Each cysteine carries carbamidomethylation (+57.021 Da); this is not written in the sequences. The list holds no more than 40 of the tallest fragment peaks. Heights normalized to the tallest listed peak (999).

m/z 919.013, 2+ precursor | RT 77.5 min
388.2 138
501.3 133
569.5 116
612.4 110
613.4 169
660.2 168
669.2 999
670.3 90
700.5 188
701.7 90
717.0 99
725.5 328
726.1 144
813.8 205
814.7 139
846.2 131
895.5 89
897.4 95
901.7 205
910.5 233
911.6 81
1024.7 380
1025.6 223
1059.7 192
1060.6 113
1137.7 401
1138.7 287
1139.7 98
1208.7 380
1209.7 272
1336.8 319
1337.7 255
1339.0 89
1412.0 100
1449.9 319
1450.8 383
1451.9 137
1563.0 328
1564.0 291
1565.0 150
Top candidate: PITNPSREEIAQILQK (99%)
Formula: C80H137N23O26
Cleavages seen: 9 of 15
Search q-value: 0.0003
From protein: Putative CoA-binding protein (HNR31_002616, A0A7V9Z851)
Protein's organism: Thermaerobacillus caldiproteolyticus
Order not fixed by the main ion series: P1-N4, P5-E8
Fragment assignments: 388.2: y3+ +LQK; 501.3: y4+ +I; 700.5: y6+ +AQ; 1412.0: y12+; 895.5: b8+; 1024.7: b9+ +E; 1137.7: b10+ +I; 569.5: b10++; 1208.7: b11+ +A; 1336.8: b12+ +Q; 669.2: b12++; 1449.9: b13+ +I; 725.5: b13++; 1563.0: b14+ +L; 846.2: b15++ +Q; 813.8: y7+ or y14++; 701.7: y6+ M+1; 1025.6: b9+ M+1; 1138.7: b10+ M+1; 1209.7: b11+ M+1; 1337.7: b12+ M+1; 1564.0: b14+ M+1

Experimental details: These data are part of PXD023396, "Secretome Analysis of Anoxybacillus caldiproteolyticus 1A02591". Origin (species): Thermaerobacillus caldiproteolyticus. Recorded for this sample: strain: 1A02591; material: culture supernatant (secretome); medium: casein medium (0.3% casein, 0.2% yeast extract, artificial seawater, pH 7.5); time: 12 h growth at 55°C; extract: TCA/acetone precipitated proteins, trypsin digest; genome: JAEILW000000000. The proteins had been digested by trypsin. The spectra come from LTQ Orbitrap Elite, and fragmentation was by CID. The fragment scans are low resolution (about ±0.5 m/z).